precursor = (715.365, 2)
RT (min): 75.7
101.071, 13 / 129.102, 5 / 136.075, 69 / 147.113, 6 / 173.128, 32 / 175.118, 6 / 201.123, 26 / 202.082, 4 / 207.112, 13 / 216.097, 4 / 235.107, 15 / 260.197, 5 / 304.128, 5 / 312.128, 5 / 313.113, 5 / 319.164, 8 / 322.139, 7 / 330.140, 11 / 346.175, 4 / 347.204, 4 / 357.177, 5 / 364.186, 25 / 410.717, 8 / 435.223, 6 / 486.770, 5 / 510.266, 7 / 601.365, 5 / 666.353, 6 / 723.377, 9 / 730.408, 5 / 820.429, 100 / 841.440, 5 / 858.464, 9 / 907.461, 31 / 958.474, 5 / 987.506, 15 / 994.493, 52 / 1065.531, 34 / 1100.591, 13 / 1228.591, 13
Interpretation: NSQLEQENNLLK, 90%
Mods: none
Theoretical neutral mass: 1428.7209 Da
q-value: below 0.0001
Observed mass: 1428.715 Da
Stretches of unproven order: N1-S2, N8-L10
Peaks accounted for:
Q immonium: 101.071
y1-H2O: 129.102
y1: 147.113
b2: 202.082
y2: 260.197
b3-H2O: 312.128
b3-NH3: 313.113
b3: 330.140
y5: 601.365
y6: 730.408
y7-NH3: 841.440
y7: 858.464
y8: 987.506
y9: 1100.591

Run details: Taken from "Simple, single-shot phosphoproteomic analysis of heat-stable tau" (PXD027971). The study covers Macaca mulatta and Rattus norvegicus. Sample details: material: dorsolateral prefrontal cortex; time: 25.3 years of age; age group: aged; extract: heat-stable fraction, total lysate (unenriched). Proteins were proteolysed with trypsin. Acquisition instrument: Q Exactive.